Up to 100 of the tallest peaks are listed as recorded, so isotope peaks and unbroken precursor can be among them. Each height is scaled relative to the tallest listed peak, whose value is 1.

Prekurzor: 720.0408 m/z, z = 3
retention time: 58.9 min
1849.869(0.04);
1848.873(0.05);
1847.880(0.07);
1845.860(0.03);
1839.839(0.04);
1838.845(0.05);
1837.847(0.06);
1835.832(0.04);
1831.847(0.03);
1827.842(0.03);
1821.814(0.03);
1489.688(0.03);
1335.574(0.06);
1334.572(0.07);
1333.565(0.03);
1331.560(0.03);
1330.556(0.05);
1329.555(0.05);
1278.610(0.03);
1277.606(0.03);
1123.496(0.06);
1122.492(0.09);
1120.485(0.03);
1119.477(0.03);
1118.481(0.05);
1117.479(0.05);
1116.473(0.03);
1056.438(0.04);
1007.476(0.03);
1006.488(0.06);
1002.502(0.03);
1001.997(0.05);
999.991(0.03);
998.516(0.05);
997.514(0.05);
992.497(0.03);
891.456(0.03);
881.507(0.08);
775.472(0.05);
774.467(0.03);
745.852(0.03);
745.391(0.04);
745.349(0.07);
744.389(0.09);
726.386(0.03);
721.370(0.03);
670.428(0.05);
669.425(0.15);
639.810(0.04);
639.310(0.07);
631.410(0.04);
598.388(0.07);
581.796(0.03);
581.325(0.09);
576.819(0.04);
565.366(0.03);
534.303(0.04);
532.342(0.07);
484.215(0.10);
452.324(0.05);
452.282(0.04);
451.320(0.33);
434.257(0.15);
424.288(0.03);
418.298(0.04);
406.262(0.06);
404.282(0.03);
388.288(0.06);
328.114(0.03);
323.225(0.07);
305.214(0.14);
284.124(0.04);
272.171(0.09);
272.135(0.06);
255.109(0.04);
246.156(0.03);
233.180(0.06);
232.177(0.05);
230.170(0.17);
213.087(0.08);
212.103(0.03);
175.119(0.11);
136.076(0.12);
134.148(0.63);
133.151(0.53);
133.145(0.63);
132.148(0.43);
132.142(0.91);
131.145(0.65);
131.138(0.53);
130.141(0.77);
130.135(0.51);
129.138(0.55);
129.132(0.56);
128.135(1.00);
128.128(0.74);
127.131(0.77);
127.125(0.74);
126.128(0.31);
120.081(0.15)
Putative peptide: (+304.21)-EFYFDRDPDAFK(+304.21)
Match confidence: near certain
Modified residues: a TMTpro tag on the N-terminus and a TMTpro tag on K12
Formula: C89[13C]14H146N18[15N]4O28
Theoretical neutral mass: 2157.1028 Da
Precursor error: -1.0 ppm
Share of listed intensity explained: 82%
Bonds covered: 10 of 11
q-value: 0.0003
Order taken from the database: P8-D9
Annotation: 128.135 reporter ion; 132.142 reporter ion; 127.131 reporter ion; 130.141 reporter ion; 128.128 reporter ion; 127.125 reporter ion; 131.145 reporter ion; 133.145 reporter ion; 134.148 reporter ion; 129.132 reporter ion; 129.138 reporter ion; 131.138 reporter ion; 133.151 reporter ion; 130.135 reporter ion; 132.148 reporter ion; 451.320 y1+; 126.128 reporter ion; 434.257 b1+; 669.425 y3+; 120.081 Imm-F; 305.214 whole tag; 136.076 Imm-Y; 484.215 DRDP internal; 581.325 b2+; 744.389 b3+; 881.507 y5+; 745.349 b9++; 598.388 y2+; 639.310 b7++; 1006.488 b5+; 406.262 a1+; 452.324 y1+ M+1; 670.428 y3+ M+1; 576.819 y7++; 284.124 PDA internal; 639.810 b7++ M+1; 745.391 b3+ M+1; 745.852 b9++ M+1; 1277.606 b7+; 328.114 DPD internal; 1278.610 b7+ M+1; 1489.688 b9+; 891.456 b4+; 581.796 b6++

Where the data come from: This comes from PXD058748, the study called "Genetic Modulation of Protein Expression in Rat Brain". The sample was sourced from Rattus norvegicus. Sample conditions: material: whole brain. The protein sample was treated with trypsin for digestion. The peptide ions were fragmented by HCD; the mass spectrometer was Orbitrap Fusion.